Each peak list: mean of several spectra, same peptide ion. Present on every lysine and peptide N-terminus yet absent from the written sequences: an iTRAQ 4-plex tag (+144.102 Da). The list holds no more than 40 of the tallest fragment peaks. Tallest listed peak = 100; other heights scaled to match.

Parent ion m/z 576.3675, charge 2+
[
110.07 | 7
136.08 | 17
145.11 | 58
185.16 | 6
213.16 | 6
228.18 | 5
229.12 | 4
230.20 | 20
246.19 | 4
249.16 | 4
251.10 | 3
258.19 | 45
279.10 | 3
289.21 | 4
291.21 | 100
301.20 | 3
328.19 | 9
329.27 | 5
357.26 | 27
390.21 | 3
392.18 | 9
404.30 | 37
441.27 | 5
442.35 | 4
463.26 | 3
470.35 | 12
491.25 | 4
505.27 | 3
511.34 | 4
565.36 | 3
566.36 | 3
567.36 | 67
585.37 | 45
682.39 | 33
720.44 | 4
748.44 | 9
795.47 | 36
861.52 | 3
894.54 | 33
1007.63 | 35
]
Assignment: LVLDYIK (prob. 99%)
Mods: only the fixed ones
Molecular formula: C50[13C]6H94N10[15N]2O13
Theoretical neutral mass: 1150.7205 Da
Bonds covered: 6 of 6
Ions assigned: 291.21 -> y1 | 567.36 -> y3 | 145.11 -> intact tag | 585.37 -> b4 | 258.19 -> b1 | 404.30 -> y2 | 795.47 -> y5 | 894.54 -> y6 | 682.39 -> y4 | 357.26 -> b2 | 230.20 -> a1 | 136.08 -> imm. Y | 470.35 -> b3 | 748.44 -> b5 | 328.19 -> VLD internal | 392.18 -> LDY internal | 213.16 -> VL internal | 185.16 -> VL-CO internal | 329.27 -> a2 | 229.12 -> LD internal | 442.35 -> a3 | 491.25 -> VLDY internal | 720.44 -> a5 | 861.52 -> b6 | 251.10 -> DY-CO internal | 505.27 -> LDYI internal | 279.10 -> DY internal

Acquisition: The sample was obtained from Plasmodium falciparum. The spectra were recorded with HCD fragmentation.